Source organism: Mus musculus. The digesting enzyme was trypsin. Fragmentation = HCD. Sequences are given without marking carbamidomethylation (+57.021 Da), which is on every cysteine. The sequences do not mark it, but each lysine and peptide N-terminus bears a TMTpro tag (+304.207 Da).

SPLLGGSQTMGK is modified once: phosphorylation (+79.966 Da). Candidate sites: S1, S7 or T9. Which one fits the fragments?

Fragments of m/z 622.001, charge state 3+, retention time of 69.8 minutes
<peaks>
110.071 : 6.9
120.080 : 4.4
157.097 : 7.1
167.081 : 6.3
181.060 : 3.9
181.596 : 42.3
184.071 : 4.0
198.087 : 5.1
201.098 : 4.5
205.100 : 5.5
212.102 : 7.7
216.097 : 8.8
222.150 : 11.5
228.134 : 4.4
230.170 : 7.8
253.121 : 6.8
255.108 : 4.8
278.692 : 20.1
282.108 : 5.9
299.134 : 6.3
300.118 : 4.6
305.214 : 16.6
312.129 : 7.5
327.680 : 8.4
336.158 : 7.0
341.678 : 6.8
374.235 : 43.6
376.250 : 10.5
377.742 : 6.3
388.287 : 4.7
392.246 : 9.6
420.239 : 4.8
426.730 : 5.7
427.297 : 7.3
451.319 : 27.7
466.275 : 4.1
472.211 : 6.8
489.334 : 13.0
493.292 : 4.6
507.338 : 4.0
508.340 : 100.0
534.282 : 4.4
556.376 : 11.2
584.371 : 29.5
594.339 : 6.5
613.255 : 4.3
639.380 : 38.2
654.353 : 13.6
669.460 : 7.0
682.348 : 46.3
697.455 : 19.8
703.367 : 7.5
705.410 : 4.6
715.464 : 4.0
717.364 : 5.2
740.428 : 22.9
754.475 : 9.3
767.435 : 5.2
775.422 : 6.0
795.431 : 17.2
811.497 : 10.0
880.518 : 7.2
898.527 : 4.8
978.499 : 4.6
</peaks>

Checked against b1 at 472.211, b3 at 682.348 and b4 at 795.431: S1 fits, no fit for S7. Compatible with b3 at 682.348, y4 at 740.428 and b4 at 795.431: S1. Not compatible: T9. Localized to S1: S[Phospho]PLLGGSQTMGK.

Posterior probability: 0.99
Annotation: 198.087: internal-SQ-H2O, 216.097: internal-SQ, 228.134: internal-LGG, 305.214: cleaved tag, 451.319: y1, 472.211: b1, 508.340: y2, 584.371: b3-H3PO4, 639.380: y3, 654.353: a3, 682.348: b3, 697.455: b4-H3PO4, 740.428: y4, 754.475: b5-H3PO4, 767.435: a4, 795.431: b4, 811.497: b6-H3PO4, 898.527: b7-H3PO4, 978.499: b7-H2O